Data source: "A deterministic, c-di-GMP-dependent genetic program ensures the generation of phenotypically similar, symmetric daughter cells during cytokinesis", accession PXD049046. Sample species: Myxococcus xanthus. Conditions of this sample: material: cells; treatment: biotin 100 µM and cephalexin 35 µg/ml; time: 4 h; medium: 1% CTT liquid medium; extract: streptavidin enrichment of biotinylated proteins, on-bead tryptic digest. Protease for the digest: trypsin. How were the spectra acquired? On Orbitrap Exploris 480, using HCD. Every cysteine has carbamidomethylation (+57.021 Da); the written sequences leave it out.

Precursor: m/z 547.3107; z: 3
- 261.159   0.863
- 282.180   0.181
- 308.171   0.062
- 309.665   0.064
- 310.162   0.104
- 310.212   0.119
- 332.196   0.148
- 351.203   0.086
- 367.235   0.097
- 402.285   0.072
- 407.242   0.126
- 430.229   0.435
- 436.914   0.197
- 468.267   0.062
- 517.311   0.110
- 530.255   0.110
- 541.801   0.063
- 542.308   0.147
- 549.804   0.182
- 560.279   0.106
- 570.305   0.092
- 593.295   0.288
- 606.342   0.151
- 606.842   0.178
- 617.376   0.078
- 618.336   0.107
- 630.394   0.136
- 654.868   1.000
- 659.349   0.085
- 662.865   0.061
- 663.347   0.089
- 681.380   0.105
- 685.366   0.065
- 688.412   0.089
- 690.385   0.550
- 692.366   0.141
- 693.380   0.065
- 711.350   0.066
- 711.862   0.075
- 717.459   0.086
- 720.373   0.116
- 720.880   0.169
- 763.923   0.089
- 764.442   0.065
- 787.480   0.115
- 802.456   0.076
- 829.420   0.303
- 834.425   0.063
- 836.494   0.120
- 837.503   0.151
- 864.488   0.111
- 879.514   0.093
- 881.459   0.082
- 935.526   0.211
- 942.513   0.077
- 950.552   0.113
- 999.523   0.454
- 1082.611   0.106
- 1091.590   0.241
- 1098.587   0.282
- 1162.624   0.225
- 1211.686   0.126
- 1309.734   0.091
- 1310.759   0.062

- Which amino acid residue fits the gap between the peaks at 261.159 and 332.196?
  The spacing of 71.037 matches alanine (A), whose residue mass is 71.037.

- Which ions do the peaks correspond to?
  261.16 b2+; 282.18 internal APL; 308.17 internal GLH; 310.21 internal PLV; 332.20 b3+; 367.24 internal PLVG; 407.24 internal VGLH; 430.23 y4+; 436.91 y12+++; 549.80 y10++; 593.30 y5+; 606.34 y11++; 606.84 y11++ 13C; 617.38 internal PLVGLH; 654.87 y12++; 681.38 y13-H2O++; 690.39 y13++; 692.37 y6+; 763.92 y14++; 829.42 y7+; 942.51 y8+; 999.52 y9+; 1098.59 y10+; 1211.69 y11+

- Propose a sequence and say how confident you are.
  IFAPLVGLHVYPDAK
How sure: 99%